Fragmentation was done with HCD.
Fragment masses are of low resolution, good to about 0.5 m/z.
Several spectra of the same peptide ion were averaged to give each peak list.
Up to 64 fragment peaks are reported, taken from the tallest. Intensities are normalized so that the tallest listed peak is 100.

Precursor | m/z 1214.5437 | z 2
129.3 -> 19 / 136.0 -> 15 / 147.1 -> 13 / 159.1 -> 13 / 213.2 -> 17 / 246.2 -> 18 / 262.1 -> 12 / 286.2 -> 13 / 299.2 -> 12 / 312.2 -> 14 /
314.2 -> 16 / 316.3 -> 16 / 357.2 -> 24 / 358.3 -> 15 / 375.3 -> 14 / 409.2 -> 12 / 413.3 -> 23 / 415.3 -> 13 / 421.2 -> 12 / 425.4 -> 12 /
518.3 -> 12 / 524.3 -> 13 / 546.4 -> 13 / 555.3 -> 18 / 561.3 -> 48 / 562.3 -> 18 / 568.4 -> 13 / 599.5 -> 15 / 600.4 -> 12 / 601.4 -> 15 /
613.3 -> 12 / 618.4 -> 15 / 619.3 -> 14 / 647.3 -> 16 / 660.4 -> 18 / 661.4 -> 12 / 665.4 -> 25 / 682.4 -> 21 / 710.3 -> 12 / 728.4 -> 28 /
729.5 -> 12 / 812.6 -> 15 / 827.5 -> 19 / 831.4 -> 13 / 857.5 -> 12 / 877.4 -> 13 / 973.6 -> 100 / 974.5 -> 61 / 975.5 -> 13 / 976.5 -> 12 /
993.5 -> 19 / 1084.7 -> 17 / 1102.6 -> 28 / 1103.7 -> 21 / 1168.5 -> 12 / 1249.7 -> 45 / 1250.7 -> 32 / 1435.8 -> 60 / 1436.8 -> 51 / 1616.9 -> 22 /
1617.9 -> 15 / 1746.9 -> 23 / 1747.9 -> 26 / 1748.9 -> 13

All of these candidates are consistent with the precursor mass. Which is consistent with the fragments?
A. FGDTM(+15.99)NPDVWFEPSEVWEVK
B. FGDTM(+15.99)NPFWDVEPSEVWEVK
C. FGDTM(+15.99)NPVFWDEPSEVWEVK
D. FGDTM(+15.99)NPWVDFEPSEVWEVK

Choice A, FGDTM(+15.99)NPDVWFEPSEVWEVK.

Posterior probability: 99%
Peaks accounted for:
129.3,y1-H2O
147.1,y1
159.1,Imm-W
246.2,y2
357.2,y3-H2O
375.3,y3
421.2,b4
561.3,y4
562.3,y4 iso1
568.4,b5
660.4,y5
665.4,b6-NH3
682.4,b6
877.4,b8-NH3
973.6,y8
974.5,y8 iso1
993.5,b9
1084.7,y9-H2O
1102.6,y9
1103.7,y9 iso1
1249.7,y10
1250.7,y10 iso1
1435.8,y11
1436.8,y11 iso1
1746.9,y14
1747.9,y14 iso1